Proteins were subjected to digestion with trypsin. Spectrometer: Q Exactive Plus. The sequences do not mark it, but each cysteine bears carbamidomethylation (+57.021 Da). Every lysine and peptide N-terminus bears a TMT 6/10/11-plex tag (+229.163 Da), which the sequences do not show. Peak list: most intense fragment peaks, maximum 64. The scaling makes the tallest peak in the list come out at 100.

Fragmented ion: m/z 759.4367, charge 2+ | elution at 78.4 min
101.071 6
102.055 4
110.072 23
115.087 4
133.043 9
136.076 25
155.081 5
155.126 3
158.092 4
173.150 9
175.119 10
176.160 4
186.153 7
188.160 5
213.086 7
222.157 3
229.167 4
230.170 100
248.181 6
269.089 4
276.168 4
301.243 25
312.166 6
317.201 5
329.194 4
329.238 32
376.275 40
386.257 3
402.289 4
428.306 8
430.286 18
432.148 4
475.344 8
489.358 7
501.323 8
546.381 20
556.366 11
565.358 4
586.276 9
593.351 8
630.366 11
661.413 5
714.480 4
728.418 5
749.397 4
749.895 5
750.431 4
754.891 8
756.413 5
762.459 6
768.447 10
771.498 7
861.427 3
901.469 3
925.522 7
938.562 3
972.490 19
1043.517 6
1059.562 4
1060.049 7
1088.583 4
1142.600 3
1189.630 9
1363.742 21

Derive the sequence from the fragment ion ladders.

From precursor m/z 759.4367 and charge 2+, the neutral mass comes to 1516.859 Da.

y fragments, read from the C-terminus, starting with one water and one proton (19.018):
y1 376.275: +357.257 = K(+229.16)
y2 475.344: +99.069 = V
y 762.459: +287.115 = possibly T + W (order not shown)
y 925.522: +163.063 = Y
y 1088.583: +163.061 = Y
Taking the last y ion from MH+ leaves 429.28 = possibly L/I + S, or T + V, after taking off the terminal +229.16 (order not shown)

b series (read from the N-terminus; start 1.007, a proton):
b1 317.201: +316.194 = S with the terminal +229.16
b2 430.286: +113.085 = L/I
b3 593.351: +163.065 = Y
b4 756.413: +163.062 = Y
b 1043.517: +287.104 = an unread stretch
b 1142.600: +99.083 = V
Whole peptide (MH+, less water) minus the last b ion: 357.26 = K(+229.16)

Partial sequence: SLYY<gap 287.104>VK. Read L as L or I.

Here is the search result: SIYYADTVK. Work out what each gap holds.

287.104 = ADT (calculated 287.112)
The whole peptide comes to 1516.854 Da, against 1516.859 measured.

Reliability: 0.99
Marked peaks: Imm-Y 136.076, intact tag 230.170, b1 317.201, y1 376.275, a2 402.289, b2 430.286, y2 475.344, a3 565.358, b3 593.351, a4 728.418, precursor-18^2 750.431, b4 756.413, y5 762.459, y6 925.522, b7 1043.517, y7 1088.583, b8 1142.600